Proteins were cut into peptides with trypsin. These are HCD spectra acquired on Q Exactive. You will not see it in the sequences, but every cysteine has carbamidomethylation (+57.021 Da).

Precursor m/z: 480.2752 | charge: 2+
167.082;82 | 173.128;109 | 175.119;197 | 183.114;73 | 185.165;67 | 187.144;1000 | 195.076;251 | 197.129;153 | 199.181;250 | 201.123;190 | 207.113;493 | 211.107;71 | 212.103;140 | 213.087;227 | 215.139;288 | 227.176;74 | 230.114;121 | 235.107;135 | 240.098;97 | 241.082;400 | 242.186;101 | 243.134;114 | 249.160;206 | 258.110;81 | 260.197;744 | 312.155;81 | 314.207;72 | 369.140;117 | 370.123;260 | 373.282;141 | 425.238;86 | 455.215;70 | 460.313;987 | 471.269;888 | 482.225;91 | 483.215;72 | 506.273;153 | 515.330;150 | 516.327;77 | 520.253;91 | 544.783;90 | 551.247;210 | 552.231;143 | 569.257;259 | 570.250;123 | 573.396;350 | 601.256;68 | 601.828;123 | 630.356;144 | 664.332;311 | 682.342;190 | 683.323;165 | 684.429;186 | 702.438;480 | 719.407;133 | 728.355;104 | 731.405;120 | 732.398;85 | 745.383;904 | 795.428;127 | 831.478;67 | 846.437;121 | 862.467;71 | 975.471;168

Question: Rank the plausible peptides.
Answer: {"QEEISILK": "99%"}

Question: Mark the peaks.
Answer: 173.13 internal IS-CO, 183.11 internal IS-H2O, 199.18 internal IL-CO, 201.12 internal IS, 215.14 internal EI-CO, 227.18 internal IL, 230.11 a2, 240.10 b2-H2O, 241.08 b2-NH3, 242.19 y2-H2O, 243.13 internal EI, 258.11 b2, 260.20 y2, 314.21 internal ISI, 369.14 b3-H2O, 370.12 b3-NH3, 373.28 y3, 460.31 y4, 471.27 parent-H2O^2, 482.23 b4-H2O, 569.26 b5-H2O, 573.40 y5, 682.34 b6-H2O, 683.32 b6-NH3, 684.43 y6-H2O, 702.44 y6, 795.43 b7-H2O, 831.48 y7

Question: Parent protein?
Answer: diguanylate cyclase (aq_689, O66912), residues 129 to 136.

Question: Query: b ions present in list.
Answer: b2.